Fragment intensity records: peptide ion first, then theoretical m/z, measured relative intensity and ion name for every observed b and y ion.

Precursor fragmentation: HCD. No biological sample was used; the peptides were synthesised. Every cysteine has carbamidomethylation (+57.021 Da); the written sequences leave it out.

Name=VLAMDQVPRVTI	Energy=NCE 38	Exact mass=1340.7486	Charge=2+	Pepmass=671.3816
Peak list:
132.102=20 "y(1)+"; 213.160=849 "b(2)+"; 233.150=50 "y(2)+"; 284.197=300 "b(3)+"; 488.319=50 "y(4)+"; 530.264=10 "b(5)+";
585.372=999 "y(5)+"; 658.323=10 "b(6)+"; 684.440=290 "y(6)+"; 812.499=689 "y(7)+"; 927.526=599 "y(8)+"; 1010.545=20 "b(9)+";
1058.566=410 "y(9)+"; 1129.603=839 "y(10)+"; 1242.688=60 "y(11)+"
//

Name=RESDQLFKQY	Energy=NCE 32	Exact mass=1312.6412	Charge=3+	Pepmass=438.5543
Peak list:
182.081=370 "y(1)+"; 286.151=120 "b(2)+"; 310.140=210 "y(2)+"; 373.183=80 "b(3)+"; 438.235=529 "y(3)+"; 488.210=999 "b(4)+";
566.791=50 "b(9)++"; 585.303=150 "y(4)+"; 616.269=799 "b(5)+"; 698.387=30 "y(5)+"; 729.353=110 "b(6)+"; 876.421=70 "b(7)+"
//

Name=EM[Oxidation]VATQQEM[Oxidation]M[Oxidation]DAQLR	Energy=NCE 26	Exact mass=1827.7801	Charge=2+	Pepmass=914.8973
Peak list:
175.119=350 "y(1)+"; 277.085=719 "b(2)+"; 288.203=390 "y(2)+"; 376.154=559 "b(3)+"; 416.262=380 "y(3)+"; 447.191=350 "b(4)+";
487.299=380 "y(4)+"; 513.223=60 "y(8)++"; 548.238=120 "b(5)+"; 602.326=240 "y(5)+"; 641.282=160 "y(10)++"; 676.297=90 "b(6)+";
691.806=290 "y(11)++"; 727.324=250 "y(12)++"; 749.361=200 "y(6)+"; 776.858=300 "y(13)++"; 804.356=140 "b(7)+"; 850.376=40 "y(14)++";
896.396=500 "y(7)+"; 933.398=50 "b(8)+"; 1025.439=719 "y(8)+"; 1153.498=999 "y(9)+"; 1281.556=659 "y(10)+"; 1382.604=929 "y(11)+";
1453.641=589 "y(12)+"; 1552.709=190 "y(13)+"
//

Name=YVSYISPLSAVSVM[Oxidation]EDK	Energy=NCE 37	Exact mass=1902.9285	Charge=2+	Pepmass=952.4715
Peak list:
147.113=67 "y(1)+"; 262.140=200 "y(2)+"; 263.139=999 "b(2)+"; 350.171=682 "b(3)+"; 391.182=100 "y(3)+"; 513.234=50 "b(4)+";
538.218=383 "y(4)+"; 637.286=150 "y(5)+"; 724.318=366 "y(6)+"; 823.387=133 "y(7)+"; 894.424=100 "y(8)+"; 981.456=166 "y(9)+";
1094.540=50 "y(10)+"; 1191.593=166 "y(11)+"; 1278.625=117 "y(12)+"; 1391.709=17 "y(13)+"
//

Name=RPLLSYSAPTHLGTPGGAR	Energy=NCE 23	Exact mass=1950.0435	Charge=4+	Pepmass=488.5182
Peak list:
229.130=216 "y(5)++"; 355.193=54 "y(11)+++"; 360.199=54 "y(4)+"; 365.716=27 "b(6)++"; 367.245=108 "b(3)+"; 409.232=81 "b(7)++";
433.236=108 "y(9)++"; 444.751=54 "b(8)++"; 457.252=189 "y(5)+"; 462.237=108 "y(14)+++"; 480.329=216 "b(4)+"; 483.759=162 "y(10)++";
532.286=999 "y(11)++"; 558.299=54 "y(6)+"; 567.361=405 "b(5)+"; 567.804=351 "y(12)++"; 611.320=891 "y(13)++"; 612.330=135 "b(11)++";
615.321=135 "y(7)+"; 692.852=189 "y(14)++"; 728.405=54 "y(8)+"; 730.425=216 "b(6)+"; 736.368=135 "y(15)++"; 747.907=81 "b(14)++";
817.457=81 "b(7)+"; 888.494=54 "b(8)+"
//

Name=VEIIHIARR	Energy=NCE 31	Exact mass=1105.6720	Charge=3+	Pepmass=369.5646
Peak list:
175.119=450 "y(1)+"; 229.118=140 "b(2)+"; 326.704=390 "y(5)++"; 331.220=20 "y(2)+"; 383.246=340 "y(6)++"; 402.257=90 "y(3)+";
439.788=859 "y(7)++"; 504.309=999 "y(8)++"; 515.341=100 "y(4)+"; 652.400=70 "y(5)+"; 765.484=20 "y(6)+"
//

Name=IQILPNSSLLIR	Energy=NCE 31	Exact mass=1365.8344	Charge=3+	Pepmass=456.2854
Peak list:
175.119=794 "y(1)+"; 242.150=999 "b(2)+"; 288.203=424 "y(2)+"; 355.234=561 "b(3)+"; 401.287=848 "y(3)+"; 450.269=233 "y(8)++";
514.371=410 "y(4)+"; 601.403=205 "y(5)+"; 688.435=315 "y(6)+"; 802.478=150 "y(7)+"; 899.531=274 "y(8)+"
//

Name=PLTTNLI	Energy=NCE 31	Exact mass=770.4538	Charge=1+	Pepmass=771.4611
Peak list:
211.144=739 "b(2)+"; 245.186=130 "y(2)+"; 312.192=869 "b(3)+"; 359.229=80 "y(3)+"; 413.239=310 "b(4)+"; 460.277=60 "y(4)+";
527.282=749 "b(5)+"; 561.324=110 "y(5)+"; 640.366=999 "b(6)+"
//

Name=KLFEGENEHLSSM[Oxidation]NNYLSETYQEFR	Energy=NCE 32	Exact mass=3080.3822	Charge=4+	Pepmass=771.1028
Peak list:
175.119=210 "y(1)+"; 242.186=90 "b(2)+"; 322.187=300 "y(2)+"; 371.680=40 "y(5)++"; 389.255=60 "b(3)+"; 422.203=20 "y(6)++";
451.230=220 "y(3)+"; 518.297=40 "b(4)+"; 542.757=160 "b(9)++"; 544.916=40 "b(14)+++"; 579.289=400 "y(4)+"; 582.930=180 "b(15)+++";
599.299=100 "b(10)++"; 637.284=280 "b(16)+++"; 642.815=150 "b(11)++"; 668.314=50 "y(10)++"; 686.331=130 "b(12)++"; 704.361=60 "b(6)+";
725.336=20 "y(11)++"; 742.352=509 "y(5)+"; 759.848=260 "b(13)++"; 816.870=390 "b(14)++"; 818.404=40 "b(7)+"; 843.400=529 "y(6)+";
873.891=769 "b(15)++"; 947.447=150 "b(8)+"; 955.423=240 "b(16)++"; 972.442=260 "y(7)+"; 1059.474=999 "y(8)+"; 1084.506=50 "b(9)+";
1172.558=280 "y(9)+"; 1197.590=60 "b(10)+"
//

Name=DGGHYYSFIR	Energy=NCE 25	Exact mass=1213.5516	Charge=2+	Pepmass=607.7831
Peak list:
173.056=20 "b(2)+"; 175.119=220 "y(1)+"; 288.203=40 "y(2)+"; 367.136=569 "b(4)+"; 435.271=40 "y(3)+"; 493.248=579 "y(7)++";
521.759=220 "y(8)++"; 522.303=200 "y(4)+"; 530.199=310 "b(5)+"; 550.270=999 "y(9)++"; 685.367=569 "y(5)+"; 693.263=100 "b(6)+";
780.295=30 "b(7)+"; 848.430=719 "y(6)+"; 927.363=60 "b(8)+"; 985.489=30 "y(7)+"; 1040.447=60 "b(9)+"
//

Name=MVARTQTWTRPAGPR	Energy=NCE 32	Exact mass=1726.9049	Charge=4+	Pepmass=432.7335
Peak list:
175.119=60 "y(1)+"; 231.116=30 "b(2)+"; 249.145=20 "y(5)++"; 272.172=10 "y(2)+"; 329.193=20 "y(3)+"; 377.720=30 "y(7)++";
424.227=20 "y(11)+++"; 470.759=40 "y(8)++"; 476.260=40 "y(12)+++"; 486.254=20 "b(13)+++"; 497.283=120 "y(5)+"; 499.939=969 "y(13)+++";
521.283=60 "y(9)++"; 532.962=999 "y(14)+++"; 585.312=30 "y(10)++"; 635.836=80 "y(11)++"
//

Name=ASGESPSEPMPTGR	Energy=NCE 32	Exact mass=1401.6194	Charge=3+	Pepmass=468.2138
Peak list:
159.076=150 "b(2)+"; 175.119=110 "y(1)+"; 215.624=20 "y(4)++"; 216.098=20 "b(3)+"; 232.140=50 "y(2)+"; 329.671=160 "y(6)++";
333.188=30 "y(3)+"; 345.140=50 "b(4)+"; 430.241=999 "y(4)+"; 432.173=90 "b(5)+"; 486.234=40 "y(9)++"; 529.225=40 "b(6)+";
561.281=110 "y(5)+"; 616.257=60 "b(7)+"; 658.334=470 "y(6)+"; 745.300=260 "b(8)+"; 787.377=20 "y(7)+"; 842.353=30 "b(9)+";
874.409=20 "y(8)+"; 971.461=20 "y(9)+"
//

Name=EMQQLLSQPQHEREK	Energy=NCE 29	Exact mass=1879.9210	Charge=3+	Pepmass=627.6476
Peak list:
147.113=30 "y(1)+"; 261.090=60 "b(2)+"; 276.155=20 "y(2)+"; 389.149=60 "b(3)+"; 432.257=70 "y(3)+"; 462.238=410 "y(7)++";
526.268=80 "y(8)++"; 561.299=100 "y(4)+"; 569.784=789 "y(9)++"; 626.326=999 "y(10)++"; 630.292=30 "b(5)+"; 682.868=769 "y(11)++";
698.358=100 "y(5)+"; 746.897=430 "y(12)++"; 810.926=260 "y(13)++"; 826.417=40 "y(6)+"; 876.446=30 "y(14)++"; 923.469=440 "y(7)+";
1051.528=30 "y(8)+"; 1138.560=80 "y(9)+"; 1251.644=10 "y(10)+"
//

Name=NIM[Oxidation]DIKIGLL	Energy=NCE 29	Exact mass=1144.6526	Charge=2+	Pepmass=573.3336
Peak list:
132.102=190 "y(1)+"; 228.134=280 "b(2)+"; 245.186=80 "y(2)+"; 302.207=30 "y(3)+"; 375.170=110 "b(3)+"; 415.292=60 "y(4)+";
451.244=60 "b(8)++"; 459.770=150 "y(8)++"; 490.197=100 "b(4)+"; 507.786=20 "b(9)++"; 516.312=220 "y(9)++"; 543.386=270 "y(5)+";
603.281=100 "b(5)+"; 656.471=180 "y(6)+"; 771.497=450 "y(7)+"; 844.460=50 "b(7)+"; 901.481=100 "b(8)+"; 918.533=999 "y(8)+";
1014.565=90 "b(9)+"
//